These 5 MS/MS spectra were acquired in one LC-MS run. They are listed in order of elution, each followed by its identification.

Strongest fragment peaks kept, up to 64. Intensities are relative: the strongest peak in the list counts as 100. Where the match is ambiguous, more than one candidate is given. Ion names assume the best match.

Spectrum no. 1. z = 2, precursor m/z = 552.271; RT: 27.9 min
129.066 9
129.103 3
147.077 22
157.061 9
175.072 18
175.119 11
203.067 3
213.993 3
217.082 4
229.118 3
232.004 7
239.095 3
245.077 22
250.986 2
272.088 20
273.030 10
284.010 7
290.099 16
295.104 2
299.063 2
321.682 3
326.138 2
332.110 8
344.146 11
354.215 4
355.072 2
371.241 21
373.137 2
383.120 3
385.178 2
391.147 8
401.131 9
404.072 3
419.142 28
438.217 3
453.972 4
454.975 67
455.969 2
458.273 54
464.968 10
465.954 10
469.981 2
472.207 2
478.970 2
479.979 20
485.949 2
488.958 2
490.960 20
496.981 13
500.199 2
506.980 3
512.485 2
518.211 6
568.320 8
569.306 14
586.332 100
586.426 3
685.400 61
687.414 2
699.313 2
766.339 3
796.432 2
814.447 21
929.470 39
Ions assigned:
y1 +R 175.119
y3 +PV 371.241
y4 +S 458.273
y5 +Q 586.332
y6 +V 685.400
y7 +E 814.447
y8 +D 929.470
b2 +SS 175.072
b3 +D 290.099
b4 +E 419.142
b5 +V 518.211
y3-NH3 354.215
y5-H2O 568.320
y5-NH3 569.306
y7-H2O 796.432
b2-H2O 157.061
b3-H2O 272.088
b4-H2O 401.131
b5-H2O 500.199
a2 147.077
a4 391.147
internal SD 203.067
internal DE-CO 217.082
internal EV 229.118
internal DE 245.077
internal DEV-H2O 326.138
internal SDE 332.110
internal DEV 344.146
internal DEVQ 472.207
Interpretation: SSDEVQSPVR
Match confidence: confident, 99%
PTMs: none
Share of listed intensity explained: 69%
Protein match: Cyclin-dependent kinase 16 (CDK16, Q00536)
Stretches of unproven order: P8-V9

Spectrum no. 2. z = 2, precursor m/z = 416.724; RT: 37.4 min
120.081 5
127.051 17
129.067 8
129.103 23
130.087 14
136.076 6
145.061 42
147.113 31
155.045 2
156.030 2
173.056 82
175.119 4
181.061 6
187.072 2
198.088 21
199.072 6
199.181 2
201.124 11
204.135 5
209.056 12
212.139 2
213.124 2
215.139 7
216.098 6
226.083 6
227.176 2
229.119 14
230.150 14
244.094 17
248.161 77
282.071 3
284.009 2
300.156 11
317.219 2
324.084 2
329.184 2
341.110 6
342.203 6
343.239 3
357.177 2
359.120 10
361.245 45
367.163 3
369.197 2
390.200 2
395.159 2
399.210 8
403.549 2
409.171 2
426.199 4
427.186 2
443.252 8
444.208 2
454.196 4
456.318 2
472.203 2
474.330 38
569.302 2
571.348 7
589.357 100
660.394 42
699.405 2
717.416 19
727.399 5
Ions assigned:
y1 +K 147.113
y2 +T 248.161
y3 +L 361.245
y4 +L 474.330
y5 +D 589.357
y6 +A 660.394
y7 +G 717.416
b2 +DG 173.056
b3 +A 244.094
b4 +D 359.120
b5 +L 472.203
y1-H2O 129.103
y1-NH3 130.087
y2-H2O 230.150
y3-H2O 343.239
y4-H2O 456.318
y5-H2O 571.348
y7-H2O 699.405
b2-H2O 155.045
b3-H2O 226.083
b4-H2O 341.110
b5-H2O 454.196
a2 145.061
a3 216.098
a5 444.208
internal GA 129.067
internal AD 187.072
internal LL-CO 199.181
internal DL-CO 201.124
internal LT 215.139
internal LL 227.176
internal DL 229.119
internal ADL 300.156
internal DLL 342.203
internal GADL 357.177
internal DLLT 443.252
Interpretation: DGADLLTK
Match confidence: confident, 99%
PTMs: none
Share of listed intensity explained: 84%
Protein match: Cyclin-dependent kinase 16 (CDK16, Q00536)
Stretches of unproven order: none

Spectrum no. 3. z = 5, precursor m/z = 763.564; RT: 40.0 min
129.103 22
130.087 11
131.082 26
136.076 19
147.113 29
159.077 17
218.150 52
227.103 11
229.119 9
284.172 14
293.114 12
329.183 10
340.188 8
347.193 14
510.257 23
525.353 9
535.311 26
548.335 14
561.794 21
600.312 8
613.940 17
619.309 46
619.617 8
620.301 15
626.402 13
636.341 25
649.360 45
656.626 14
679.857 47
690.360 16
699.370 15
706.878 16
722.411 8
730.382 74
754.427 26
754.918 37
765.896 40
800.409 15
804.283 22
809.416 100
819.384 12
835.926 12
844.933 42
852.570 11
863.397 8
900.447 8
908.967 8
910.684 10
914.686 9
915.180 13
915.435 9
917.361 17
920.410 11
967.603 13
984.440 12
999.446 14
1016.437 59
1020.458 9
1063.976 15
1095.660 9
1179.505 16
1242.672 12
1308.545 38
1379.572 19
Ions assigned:
y9^2 535.311
y11^2 +SD 636.341
y12^2 +S 679.857
y13^2 +T 730.382
y14^2 +A 765.896
y15^2 +S 809.416
y16^2 +A 844.933
y17^2 +Q 908.967
b2 +SA 159.077
b19^2 999.446
y15-H2O^2 800.409
y16-H2O^2 835.926
y17-NH3^2 900.447
a2 131.082
internal PEI 340.188
Interpretation: SAPEIVHEDLKMGSDGESDQASATSSDEVQSPVRVR
Match confidence: probable, 90%
PTMs: none
Share of listed intensity explained: 34%
Protein match: Cyclin-dependent kinase 16 (CDK16, Q00536)
Stretches of unproven order: S1-A2, P3-D19, S26-D27, E28-R36

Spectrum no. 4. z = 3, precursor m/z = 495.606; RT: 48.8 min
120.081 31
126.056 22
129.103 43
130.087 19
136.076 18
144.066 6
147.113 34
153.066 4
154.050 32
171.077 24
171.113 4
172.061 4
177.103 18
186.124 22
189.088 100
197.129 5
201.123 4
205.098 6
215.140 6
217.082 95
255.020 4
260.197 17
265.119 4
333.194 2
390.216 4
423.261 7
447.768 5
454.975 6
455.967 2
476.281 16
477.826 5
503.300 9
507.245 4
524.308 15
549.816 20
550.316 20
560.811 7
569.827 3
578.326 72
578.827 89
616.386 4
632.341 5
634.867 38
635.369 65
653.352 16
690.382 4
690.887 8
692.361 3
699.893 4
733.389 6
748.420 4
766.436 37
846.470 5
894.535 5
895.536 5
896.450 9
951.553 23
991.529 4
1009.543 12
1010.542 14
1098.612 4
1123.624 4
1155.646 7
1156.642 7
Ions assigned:
y1 +K 147.113
y2 +I 260.197
y3 +Y 423.261
y4 +T 524.308
y5 +E 653.352
y6 +L 766.436
y7 +K 894.535
y7^2 447.768
y8 +G 951.553
y8^2 476.281
y9 +F 1098.612
y9^2 549.816
y10 +G 1155.646
y10^2 578.326
y11^2 +I 634.867
b2 +SE 217.082
y1-H2O 129.103
y1-NH3 130.087
y6-H2O 748.420
y12-H2O^2 690.382
a2 189.088
internal IG 171.113
internal GF-CO 177.103
internal GK 186.124
internal GF 205.098
internal TY 265.119
internal FGK 333.194
internal GFGK 390.216
internal LETY 507.245
F immonium 120.081
Y immonium 136.076
y9^2 iso1 550.316
y10^2 iso1 578.827
y7 iso1 895.536
y10 iso1 1156.642
Interpretation: SEIGFGKLETYIK
Match confidence: confident, 99%
PTMs: none
Share of listed intensity explained: 74%
Protein match: Cyclin-dependent kinase 16 (CDK16, Q00536)
Stretches of unproven order: S1-E2

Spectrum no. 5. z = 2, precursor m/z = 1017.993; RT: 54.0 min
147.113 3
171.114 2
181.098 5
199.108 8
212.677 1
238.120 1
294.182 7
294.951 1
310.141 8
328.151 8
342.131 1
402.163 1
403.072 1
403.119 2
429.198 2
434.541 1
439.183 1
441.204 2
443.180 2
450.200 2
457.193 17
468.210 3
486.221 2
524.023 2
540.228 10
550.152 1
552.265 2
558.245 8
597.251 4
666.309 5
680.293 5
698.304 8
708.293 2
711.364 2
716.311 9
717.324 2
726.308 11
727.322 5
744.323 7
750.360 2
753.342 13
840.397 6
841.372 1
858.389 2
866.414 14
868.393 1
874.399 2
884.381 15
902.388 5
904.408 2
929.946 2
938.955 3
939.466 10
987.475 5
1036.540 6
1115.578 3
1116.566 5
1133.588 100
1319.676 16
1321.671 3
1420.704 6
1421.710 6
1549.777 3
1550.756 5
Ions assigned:
y1 +K 147.113
y2 +F 294.182
y4 +EE 552.265
y5 +N 666.309
y6 +S 753.342
y7 +L 866.414
y9 +GI 1036.540
y10 +P 1133.588
y11 +W 1319.676
y12 +T 1420.704
y13 +E 1549.777
y16^2 +PTE 938.955
b5 486.221
b7 +ET 716.311
b8 +W 902.388
y10-H2O 1115.578
y10-NH3 1116.566
y16-H2O^2 929.946
b3-H2O 238.120
b5-H2O 468.210
b6-H2O 597.251
b7-H2O 698.304
b8-H2O 884.381
a8 874.399
internal GI 171.114
internal TP-H2O 181.098
internal TP 199.108
internal PTE-H2O 310.141
internal PTE 328.151
internal TPTE 429.198
internal PTEE 457.193
internal PTEET 558.245
internal PTEETW 744.323
y12 iso1 1421.710
Interpretation: GTPTEETWPGILSNEEFK
Match confidence: confident, 99%
PTMs: none
Share of listed intensity explained: 76%
Protein match: Cyclin-dependent kinase 16 (CDK16, Q00536)
Stretches of unproven order: G1-T2, P3-E5, G10-I11

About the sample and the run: Taxon: Homo sapiens. Fragmentation by HCD.